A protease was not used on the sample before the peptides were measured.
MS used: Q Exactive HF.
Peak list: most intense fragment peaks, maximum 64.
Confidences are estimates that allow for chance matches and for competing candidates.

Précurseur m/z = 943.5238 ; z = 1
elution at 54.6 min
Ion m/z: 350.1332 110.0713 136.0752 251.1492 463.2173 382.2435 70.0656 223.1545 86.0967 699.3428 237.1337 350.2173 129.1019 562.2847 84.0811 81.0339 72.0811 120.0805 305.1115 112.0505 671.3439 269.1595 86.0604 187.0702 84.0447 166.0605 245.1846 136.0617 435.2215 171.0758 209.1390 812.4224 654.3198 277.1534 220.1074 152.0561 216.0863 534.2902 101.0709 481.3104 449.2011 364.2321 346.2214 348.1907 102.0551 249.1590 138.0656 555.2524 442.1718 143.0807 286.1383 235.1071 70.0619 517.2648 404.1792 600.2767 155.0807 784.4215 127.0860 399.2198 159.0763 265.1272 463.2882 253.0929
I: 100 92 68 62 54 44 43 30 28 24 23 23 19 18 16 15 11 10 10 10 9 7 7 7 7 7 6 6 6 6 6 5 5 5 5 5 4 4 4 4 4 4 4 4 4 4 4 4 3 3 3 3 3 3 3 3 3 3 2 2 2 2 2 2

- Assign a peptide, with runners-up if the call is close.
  {"DAYLVHLI": 0.98}

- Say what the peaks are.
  [(72.0811, "V immonium"), (86.0967, "L/I immonium"), (110.0713, "H immonium"), (136.0752, "Y immonium"), (159.0763, "a2"), (187.0702, "b2"), (209.1390, "internal VH-CO"), (223.1545, "internal HL-CO"), (235.1071, "internal AY"), (237.1337, "internal VH"), (245.1846, "y2"), (249.1590, "internal YL-CO"), (251.1492, "internal HL"), (277.1534, "internal YL"), (348.1907, "internal AYL"), (350.1332, "b3"), (350.2173, "internal LVH"), (364.2321, "y3-H2O"), (382.2435, "y3"), (435.2215, "a4"), (463.2173, "b4"), (481.3104, "y4"), (534.2902, "a5"), (562.2847, "b5"), (671.3439, "a6"), (699.3428, "b6"), (812.4224, "b7")]

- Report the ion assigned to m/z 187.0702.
  The peak at m/z 187.0702 is the ion b2, which here means the first 2 residues (DA), charge 1+.

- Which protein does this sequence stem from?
  Probable ATP-dependent RNA helicase DDX49 (DDX49, Q9Y6V7), residues 232 to 239.